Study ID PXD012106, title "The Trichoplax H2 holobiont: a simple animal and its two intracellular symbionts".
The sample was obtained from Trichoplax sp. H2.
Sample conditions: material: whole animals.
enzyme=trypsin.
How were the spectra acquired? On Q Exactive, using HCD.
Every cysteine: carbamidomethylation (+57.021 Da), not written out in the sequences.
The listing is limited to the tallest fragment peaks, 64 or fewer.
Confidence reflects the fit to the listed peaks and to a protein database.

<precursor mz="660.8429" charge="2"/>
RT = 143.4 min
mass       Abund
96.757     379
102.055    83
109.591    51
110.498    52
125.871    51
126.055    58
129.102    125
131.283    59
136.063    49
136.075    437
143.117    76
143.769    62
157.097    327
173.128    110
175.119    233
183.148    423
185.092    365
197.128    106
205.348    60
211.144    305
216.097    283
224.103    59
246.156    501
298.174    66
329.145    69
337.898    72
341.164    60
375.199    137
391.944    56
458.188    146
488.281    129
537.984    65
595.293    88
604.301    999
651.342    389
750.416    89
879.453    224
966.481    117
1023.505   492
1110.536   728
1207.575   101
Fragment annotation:
y1 +R	175.119
y2 +A	246.156
y3 +E	375.199
y4 +I	488.281
y5 +Y	651.342
y6 +V	750.416
y7 +E	879.453
y8 +S	966.481
y9 +G	1023.505
y10 +S	1110.536
y11 +P	1207.575
y11^2+	604.301
b2 +IP	211.144
b3 +S	298.174
y11-H2O^2+	595.293
a2	183.148
internal PS-CO	157.097
internal PS	185.092
internal PSGS	329.145
internal PSGSE	458.188
imm. E	102.055
imm. Y	136.075
Possible sequences:
1. IPSGSEVYIEAR, 0.99
PTMs: none | Formula: C58H93N15O20 | Monoisotopic mass: 1319.6721 Da | Precursor mass error: -0.7 ppm | Explained intensity: 78% | Bonds covered: 11 of 11 | Protein match: Uncharacterized protein (TRIADDRAFT_24598, B3RUE9) | Residues: 427-438 | Measured neutral mass: 1319.671 Da